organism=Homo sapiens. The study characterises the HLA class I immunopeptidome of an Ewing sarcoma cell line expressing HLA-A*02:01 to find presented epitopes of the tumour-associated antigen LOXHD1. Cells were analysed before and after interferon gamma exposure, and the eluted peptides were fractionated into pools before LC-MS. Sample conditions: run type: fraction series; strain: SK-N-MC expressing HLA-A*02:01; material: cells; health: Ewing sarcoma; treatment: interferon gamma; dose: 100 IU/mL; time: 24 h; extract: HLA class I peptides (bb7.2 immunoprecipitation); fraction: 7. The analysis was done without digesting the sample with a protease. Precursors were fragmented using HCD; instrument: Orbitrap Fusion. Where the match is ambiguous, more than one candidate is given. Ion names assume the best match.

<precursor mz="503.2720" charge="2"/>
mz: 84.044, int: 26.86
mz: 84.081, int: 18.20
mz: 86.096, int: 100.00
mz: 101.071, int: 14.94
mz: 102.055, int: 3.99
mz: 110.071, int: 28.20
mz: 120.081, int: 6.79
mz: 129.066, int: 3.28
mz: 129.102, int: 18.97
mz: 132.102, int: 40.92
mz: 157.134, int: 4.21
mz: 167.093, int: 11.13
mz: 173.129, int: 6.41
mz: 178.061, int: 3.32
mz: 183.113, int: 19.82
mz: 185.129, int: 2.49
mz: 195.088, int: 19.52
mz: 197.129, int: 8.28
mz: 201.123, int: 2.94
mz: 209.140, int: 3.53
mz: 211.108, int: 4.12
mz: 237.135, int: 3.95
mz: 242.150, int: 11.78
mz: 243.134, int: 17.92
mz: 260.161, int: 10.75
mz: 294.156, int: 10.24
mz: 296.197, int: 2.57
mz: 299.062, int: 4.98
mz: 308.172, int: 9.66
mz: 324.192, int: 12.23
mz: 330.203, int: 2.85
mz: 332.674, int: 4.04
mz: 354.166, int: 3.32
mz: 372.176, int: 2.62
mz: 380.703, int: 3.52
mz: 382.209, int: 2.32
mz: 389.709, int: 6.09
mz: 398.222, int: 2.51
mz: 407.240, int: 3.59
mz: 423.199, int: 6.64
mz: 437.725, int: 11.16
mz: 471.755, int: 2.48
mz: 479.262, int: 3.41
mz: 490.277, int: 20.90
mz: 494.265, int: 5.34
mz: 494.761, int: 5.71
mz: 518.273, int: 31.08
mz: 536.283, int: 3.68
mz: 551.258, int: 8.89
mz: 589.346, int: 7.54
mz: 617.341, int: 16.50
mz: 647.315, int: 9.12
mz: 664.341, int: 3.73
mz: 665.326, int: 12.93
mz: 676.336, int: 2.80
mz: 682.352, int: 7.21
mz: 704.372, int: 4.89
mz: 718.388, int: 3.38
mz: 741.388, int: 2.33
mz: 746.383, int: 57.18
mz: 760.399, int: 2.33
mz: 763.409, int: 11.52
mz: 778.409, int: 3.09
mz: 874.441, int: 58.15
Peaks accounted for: {"Imm-L/I": 86.10, "b8": 874.44, "b7": 746.38, "y1": 132.10, "b5": 518.27, "Imm-H": 110.07, "a1": 84.04, "a5": 490.28, "a2": 183.11, "int. GH": 195.09, "y2-NH3": 243.13, "b6": 617.34, "Imm-Q": 101.07, "y6-NH3": 665.33, "b3": 324.19, "y2-H2O": 242.15, "b8^2": 437.73, "int. GH-CO": 167.09, "y2": 260.16, "int. GHV": 294.16, "int. LGH": 308.17, "a6": 589.35, "y6": 682.35, "int. GHVE": 423.20, "y7-NH3^2": 389.71, "precursor-NH3^2": 494.76, "precursor-H2O^2": 494.27, "b2": 211.11, "y6-H2O^2": 332.67, "Imm-E": 102.06, "int. HV": 237.14, "y6-H2O": 664.34, "int. VLGH": 407.24, "int. HV-CO": 209.14, "a7": 718.39, "y7-NH3": 778.41, "y3-NH3": 372.18, "a3": 296.20, "y7^2": 398.22}
Candidates, best first:
1. (pyro)-QVLGHVEQL	0.99
Error: +0.3 ppm | Bonds covered: 6 of 8 | Order not shown by the fragments: Q1-V2, G4-H5